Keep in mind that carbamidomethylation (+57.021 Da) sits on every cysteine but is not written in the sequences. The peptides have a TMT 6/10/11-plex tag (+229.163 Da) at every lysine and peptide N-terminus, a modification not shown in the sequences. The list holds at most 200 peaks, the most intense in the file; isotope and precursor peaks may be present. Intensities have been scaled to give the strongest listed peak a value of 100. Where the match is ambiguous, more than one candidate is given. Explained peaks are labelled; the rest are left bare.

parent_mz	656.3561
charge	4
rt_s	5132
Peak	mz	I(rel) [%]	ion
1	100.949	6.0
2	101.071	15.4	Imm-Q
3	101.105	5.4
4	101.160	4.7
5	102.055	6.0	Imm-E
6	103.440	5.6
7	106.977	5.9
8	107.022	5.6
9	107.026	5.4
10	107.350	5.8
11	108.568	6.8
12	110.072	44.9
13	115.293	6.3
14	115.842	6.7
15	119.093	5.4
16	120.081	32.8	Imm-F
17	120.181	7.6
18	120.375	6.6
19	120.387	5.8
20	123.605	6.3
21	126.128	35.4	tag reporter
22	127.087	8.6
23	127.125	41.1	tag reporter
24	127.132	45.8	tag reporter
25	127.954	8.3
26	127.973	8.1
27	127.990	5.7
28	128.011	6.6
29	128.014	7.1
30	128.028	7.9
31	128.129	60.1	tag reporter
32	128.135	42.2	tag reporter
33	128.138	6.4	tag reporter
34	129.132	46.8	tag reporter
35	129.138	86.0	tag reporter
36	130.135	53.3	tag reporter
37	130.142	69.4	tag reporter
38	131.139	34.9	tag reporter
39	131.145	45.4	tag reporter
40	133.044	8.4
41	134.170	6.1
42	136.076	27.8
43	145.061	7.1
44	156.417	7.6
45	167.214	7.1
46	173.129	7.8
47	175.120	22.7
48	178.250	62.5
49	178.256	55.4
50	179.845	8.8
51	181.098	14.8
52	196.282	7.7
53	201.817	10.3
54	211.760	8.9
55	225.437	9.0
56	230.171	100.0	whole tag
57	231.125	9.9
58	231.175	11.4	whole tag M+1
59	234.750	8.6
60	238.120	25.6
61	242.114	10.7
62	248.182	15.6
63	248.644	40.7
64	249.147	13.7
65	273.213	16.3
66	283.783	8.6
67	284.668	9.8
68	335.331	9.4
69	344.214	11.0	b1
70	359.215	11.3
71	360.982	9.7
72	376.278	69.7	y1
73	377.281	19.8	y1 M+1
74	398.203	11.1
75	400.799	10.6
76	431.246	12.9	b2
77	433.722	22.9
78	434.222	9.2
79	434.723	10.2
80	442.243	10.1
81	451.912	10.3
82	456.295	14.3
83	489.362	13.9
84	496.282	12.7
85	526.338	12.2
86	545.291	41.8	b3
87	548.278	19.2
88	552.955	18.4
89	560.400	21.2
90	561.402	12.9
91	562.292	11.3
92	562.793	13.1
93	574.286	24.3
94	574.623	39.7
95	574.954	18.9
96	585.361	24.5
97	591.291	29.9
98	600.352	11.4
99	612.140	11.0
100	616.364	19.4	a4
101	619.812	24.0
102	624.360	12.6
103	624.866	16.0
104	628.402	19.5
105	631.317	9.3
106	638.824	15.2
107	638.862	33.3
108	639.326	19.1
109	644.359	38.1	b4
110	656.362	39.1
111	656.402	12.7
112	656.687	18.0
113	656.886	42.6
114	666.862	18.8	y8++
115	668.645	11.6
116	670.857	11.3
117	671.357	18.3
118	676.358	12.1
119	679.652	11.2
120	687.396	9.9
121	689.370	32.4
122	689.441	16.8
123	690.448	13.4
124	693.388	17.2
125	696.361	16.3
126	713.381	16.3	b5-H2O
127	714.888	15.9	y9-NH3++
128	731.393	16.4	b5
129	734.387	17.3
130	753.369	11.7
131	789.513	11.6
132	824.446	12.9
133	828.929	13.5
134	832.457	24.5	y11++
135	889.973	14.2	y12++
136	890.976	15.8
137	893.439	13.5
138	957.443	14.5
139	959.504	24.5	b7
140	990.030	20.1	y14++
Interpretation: NSNVSLDAFLEQEEERRK - 0.99
Molecular formula: C106[13C]8H186N30[15N]2O38
Calculated monoisotopic mass: 2621.3815 Da
Precursor error: +5.3 ppm
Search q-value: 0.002
From protein: Serine--tRNA ligase (serS, B8FXX3)
Measured neutral mass: 2621.395 Da
Order not fixed by the main ion series: A8-L10, E11-R17

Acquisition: The sample originates from Desulfitobacterium hafniense DCB-2. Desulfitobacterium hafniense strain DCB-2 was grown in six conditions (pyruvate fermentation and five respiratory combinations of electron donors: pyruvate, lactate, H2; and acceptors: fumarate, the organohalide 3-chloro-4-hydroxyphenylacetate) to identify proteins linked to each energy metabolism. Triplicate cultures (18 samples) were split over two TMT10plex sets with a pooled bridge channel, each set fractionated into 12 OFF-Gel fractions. Cell pellets sonicated, SDS-solubilised, FASP digestion with Lys-C/trypsin, TMT10plex labelling, pooled, OFF-Gel fractionation into 12 fractions; nano RP C18 LC on Orbitrap Fusion Lumos, top-speed DDA with HCD. Sample conditions: strain: DCB-2; material: cells; extract: OFF-Gel peptide fraction; fraction: 03. The protein sample was treated with trypsin for digestion. Spectra from Orbitrap Fusion Lumos, fragmentation method HCD.